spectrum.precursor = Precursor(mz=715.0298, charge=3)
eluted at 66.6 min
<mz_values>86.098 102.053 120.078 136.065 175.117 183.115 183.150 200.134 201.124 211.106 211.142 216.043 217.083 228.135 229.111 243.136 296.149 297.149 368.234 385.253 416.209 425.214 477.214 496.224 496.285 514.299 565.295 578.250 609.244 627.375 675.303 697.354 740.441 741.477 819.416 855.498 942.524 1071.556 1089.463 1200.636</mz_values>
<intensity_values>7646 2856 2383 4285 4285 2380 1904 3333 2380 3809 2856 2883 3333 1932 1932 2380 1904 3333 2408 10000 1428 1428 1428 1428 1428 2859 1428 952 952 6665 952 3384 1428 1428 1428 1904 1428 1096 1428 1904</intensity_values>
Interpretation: NLSLESAIDEESDLLEPLR [confident]
Mods: none
Molecular formula: C91H151N23O36
Theoretical neutral mass: 2142.0692 Da
Mass error: -0.8 ppm
Intensity explained: 74%
Fragment matches: 385.253 = y3, 86.098 = Imm-L/I, 627.375 = y5, 175.117 = y1, 211.106 = b2-NH3, 697.354 = b7-H2O, 200.134 = a2, 217.083 = int ES, 297.149 = b3-H2O, 514.299 = y4, 102.053 = Imm-E, 211.142 = int PL, 368.234 = y3-NH3, 183.115 = int LS-H2O, 201.124 = int LS, 243.136 = int LE, 228.135 = b2, 183.150 = int PL-CO, 855.498 = y7, 1200.636 = y10, 496.285 = y4-H2O, 740.441 = y6, 942.524 = y8, 1071.556 = y9

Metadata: Phosphopeptide enrichment by HAMMOC (hydroxy acid-modified metal oxide chromatography) followed by LC-MS/MS; some runs analyse a precipitate fraction. Digest: trypsin.